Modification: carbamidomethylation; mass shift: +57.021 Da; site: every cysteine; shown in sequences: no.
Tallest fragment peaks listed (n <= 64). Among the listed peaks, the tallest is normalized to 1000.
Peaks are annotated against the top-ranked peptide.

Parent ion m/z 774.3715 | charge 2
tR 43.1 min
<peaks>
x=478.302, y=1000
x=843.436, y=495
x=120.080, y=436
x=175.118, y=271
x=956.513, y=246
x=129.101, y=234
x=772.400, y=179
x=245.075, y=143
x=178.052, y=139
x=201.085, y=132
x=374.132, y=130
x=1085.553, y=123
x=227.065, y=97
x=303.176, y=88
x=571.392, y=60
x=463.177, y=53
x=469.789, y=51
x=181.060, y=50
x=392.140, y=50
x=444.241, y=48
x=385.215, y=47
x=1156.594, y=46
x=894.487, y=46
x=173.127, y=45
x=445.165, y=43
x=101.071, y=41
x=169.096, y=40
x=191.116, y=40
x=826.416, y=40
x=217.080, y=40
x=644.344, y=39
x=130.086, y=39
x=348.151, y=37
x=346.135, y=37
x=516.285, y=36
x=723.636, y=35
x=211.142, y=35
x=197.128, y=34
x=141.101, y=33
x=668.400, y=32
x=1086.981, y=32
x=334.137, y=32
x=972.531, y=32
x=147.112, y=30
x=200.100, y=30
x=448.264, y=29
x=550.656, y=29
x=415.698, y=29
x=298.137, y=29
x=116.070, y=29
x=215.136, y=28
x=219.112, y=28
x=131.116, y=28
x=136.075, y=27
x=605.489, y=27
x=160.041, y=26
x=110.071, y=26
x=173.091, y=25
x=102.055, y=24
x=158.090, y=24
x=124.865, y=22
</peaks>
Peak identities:
y1 175.118
y2 303.176
y4 516.285
y5 644.344
y6 772.400
y7 843.436
y8 956.513
y9 1085.553
y10 1156.594
b2 245.075
b3 392.140
b4 463.177
y1-NH3 158.090
y3-NH3 385.215
y7-NH3 826.416
b2-H2O 227.065
b3-H2O 374.132
b4-H2O 445.165
a1 102.055
a2 217.080
int AE-CO 173.091
int FA-CO 191.116
int AQ 200.100
int AE 201.085
int FA 219.112
int DFA 334.137
int FAE 348.151
immonium Q 101.071
immonium F 120.080
Candidate peptides:
  EDFAEIAQQNVQR, 0.99
PTMs: none
Monoisotopic mass: 1546.7376 Da
Bonds covered: 10 of 12
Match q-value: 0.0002
Observed mass: 1546.728 Da

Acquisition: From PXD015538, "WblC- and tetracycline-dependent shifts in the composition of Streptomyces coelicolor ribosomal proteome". Species sampled: Streptomyces coelicolor A3(2). Sample details: strain: A3(2); material: 70S ribosome fraction; genotype: wild type; treatment: untreated. Proteolytic enzyme: trypsin. The spectra come from Q Exactive, and fragmentation was by HCD.